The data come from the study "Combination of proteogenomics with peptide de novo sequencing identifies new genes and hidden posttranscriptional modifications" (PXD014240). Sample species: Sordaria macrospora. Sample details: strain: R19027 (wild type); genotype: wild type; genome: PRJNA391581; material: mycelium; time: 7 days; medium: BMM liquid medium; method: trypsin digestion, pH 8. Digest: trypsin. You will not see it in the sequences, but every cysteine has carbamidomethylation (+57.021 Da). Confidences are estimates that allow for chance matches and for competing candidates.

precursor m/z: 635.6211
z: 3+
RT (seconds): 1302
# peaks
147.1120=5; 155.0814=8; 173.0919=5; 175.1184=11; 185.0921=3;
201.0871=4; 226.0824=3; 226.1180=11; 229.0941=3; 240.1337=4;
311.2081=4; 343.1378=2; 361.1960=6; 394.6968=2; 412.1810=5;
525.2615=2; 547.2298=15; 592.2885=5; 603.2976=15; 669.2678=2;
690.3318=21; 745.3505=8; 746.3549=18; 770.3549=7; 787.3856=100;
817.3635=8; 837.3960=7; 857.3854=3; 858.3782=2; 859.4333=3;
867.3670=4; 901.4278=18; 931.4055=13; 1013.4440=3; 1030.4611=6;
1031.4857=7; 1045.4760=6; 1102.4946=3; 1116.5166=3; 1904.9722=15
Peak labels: 175.1184 y1 +R, 361.1960 y2 +W, 603.2976 y4 +NQ, 690.3318 y5 +S, 787.3856 y6 +P, 901.4278 y7 +N, 1030.4611 y8 +E, 229.0941 b3 +GGN, 343.1378 b4 +N, 770.3549 y6-NH3, 1013.4440 y8-NH3, 857.3854 b10-H2O, 155.0814 TA-H2O internal, 173.0919 TA internal, 185.0921 PS internal, 201.0871 AE internal, 412.1810 AENP internal
Hits:
1. GGNNSTTATAENPSNQWR [firm, 99%]
Modified residues: none | Formula: C76H117N27O31 | Monoisotopic mass: 1903.8409 Da | Error: +0.3 ppm | Bonds covered: 9 of 17 | From protein: Mediator of RNA polymerase II transcription subunit 16 (MED16, A0A8S8ZZ31) | Position in protein: 1049-1066 | Taxon: Sordaria macrospora | Measured neutral mass: 1903.841 Da | Order not shown by the fragments: G1-N3, S5-A10, N15-Q16